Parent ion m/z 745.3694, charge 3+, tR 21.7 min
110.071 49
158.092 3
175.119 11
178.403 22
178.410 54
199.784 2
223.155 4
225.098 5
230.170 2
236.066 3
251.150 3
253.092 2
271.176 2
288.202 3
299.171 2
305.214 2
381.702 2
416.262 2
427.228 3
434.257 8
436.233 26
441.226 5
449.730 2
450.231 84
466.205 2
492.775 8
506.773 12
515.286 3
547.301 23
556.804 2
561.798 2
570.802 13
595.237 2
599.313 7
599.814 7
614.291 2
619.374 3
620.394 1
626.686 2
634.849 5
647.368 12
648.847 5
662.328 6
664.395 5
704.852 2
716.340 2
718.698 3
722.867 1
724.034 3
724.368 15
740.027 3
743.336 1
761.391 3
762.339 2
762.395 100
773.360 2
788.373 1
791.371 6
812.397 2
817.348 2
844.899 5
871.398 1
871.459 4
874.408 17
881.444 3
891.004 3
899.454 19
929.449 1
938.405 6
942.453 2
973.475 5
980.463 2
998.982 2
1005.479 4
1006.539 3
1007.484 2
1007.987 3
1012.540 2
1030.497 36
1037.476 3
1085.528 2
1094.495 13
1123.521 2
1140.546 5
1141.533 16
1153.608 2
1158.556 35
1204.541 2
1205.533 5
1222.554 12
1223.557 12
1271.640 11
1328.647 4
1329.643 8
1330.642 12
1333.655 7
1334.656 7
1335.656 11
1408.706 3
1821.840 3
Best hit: (tmtpro)-ENVDHIQGVM(ox)EDMQLR
Conf.: very high, 99%
PTMs: a TMTpro tag on the N-terminus and oxidation on M10 | Precursor mass error: +3.2 ppm | Explained intensity: 69% | Source protein: SEC14 domain and spectrin repeat-containing protein 1 (SESTD1, Q86VW0) | Measured neutral mass: 2233.086 Da | Residues whose order the peaks leave open: N2-V3
Peak identities: imm H at 110.071, y1-NH3 at 158.092, y1 at 175.119, internal-HI-CO at 223.155, internal-DH-CO at 225.098, internal-HI at 251.150, internal-DH at 253.092, y2-NH3 at 271.176, y2 at 288.202, internal-IQG at 299.171, intact tag at 305.214, y3 at 416.262, b1 at 434.257, internal-HIQG at 436.233, b5-H2O 2+ at 441.226, b5 2+ at 450.231, internal-NVDH at 466.205, b6 2+ at 506.773, y4 at 547.301, b7-H2O 2+ at 561.798, b7 2+ at 570.802, b8 2+ at 599.313, b8 2+ iso1 at 599.814, a3 at 619.374, b3 at 647.368, b9 2+ at 648.847, y5 at 662.328, prec-CH4SO 3+ at 724.034, b4 at 762.395, y6-H2O at 773.360, y6 at 791.371, a5 at 871.459, y7-CH4SO at 874.408, b5-H2O at 881.444, b5 at 899.454, y7 at 938.405, y8-CH4SO at 973.475, b6 at 1012.540, b15 2+ at 1030.497, y8 at 1037.476, y9 at 1094.495, y10-CH4SO at 1158.556, y10-H2O at 1204.541, y10-NH3 at 1205.533, y10 at 1222.554, y10 iso1 at 1223.557, y11-CH4SO at 1271.640, y12-CH4SO at 1408.706

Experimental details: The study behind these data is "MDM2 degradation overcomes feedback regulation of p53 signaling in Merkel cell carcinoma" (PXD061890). Sample organism: Homo sapiens. The peptides result from digestion with trypsin. Spectra from Orbitrap Fusion Lumos, fragmentation method HCD.